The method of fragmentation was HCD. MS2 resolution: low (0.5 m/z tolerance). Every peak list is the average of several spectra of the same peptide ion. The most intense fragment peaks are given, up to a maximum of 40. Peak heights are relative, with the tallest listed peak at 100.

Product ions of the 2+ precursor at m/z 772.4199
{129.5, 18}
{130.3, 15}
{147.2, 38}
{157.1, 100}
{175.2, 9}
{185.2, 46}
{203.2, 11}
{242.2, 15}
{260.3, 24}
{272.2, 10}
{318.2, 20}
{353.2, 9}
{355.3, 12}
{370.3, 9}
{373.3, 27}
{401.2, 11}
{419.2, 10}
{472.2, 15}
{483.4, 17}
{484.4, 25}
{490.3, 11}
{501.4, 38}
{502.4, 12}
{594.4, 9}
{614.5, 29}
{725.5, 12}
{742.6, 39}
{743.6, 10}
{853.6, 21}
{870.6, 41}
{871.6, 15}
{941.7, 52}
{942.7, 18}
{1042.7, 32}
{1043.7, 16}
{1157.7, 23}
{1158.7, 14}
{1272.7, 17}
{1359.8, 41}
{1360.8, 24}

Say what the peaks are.
y(1) +K	147.2
y(2) +L	260.3
y(3) +L	373.3
y(4) +Q	501.4
y(5) +I	614.5
y(6) +Q	742.6
y(7) +Q	870.6
y(8) +A	941.7
y(9) +T	1042.7
y(10) +D	1157.7
y(11) +D	1272.7
y(12) +S	1359.8
b(2) +AL	185.2
b(3) +S	272.2
y(2)-18	242.2
y(3)-18	355.3
y(4)-18	483.4
y(6)-17	725.5
y(7)-17	853.6
b(4)-17	370.3
a(2)	157.1
y(4)-17 or b(5)-18	484.4
y(6) iso1	743.6
y(7) iso1	871.6
y(8) iso1	942.7
y(10) iso1	1158.7
y(12) iso1	1360.8

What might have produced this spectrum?
  ALSDDTAQQIQLLK | 99%

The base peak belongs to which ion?
m/z 157.1 is labelled a(2), which refers to the first 2 residues (AL), charge 1+, minus CO.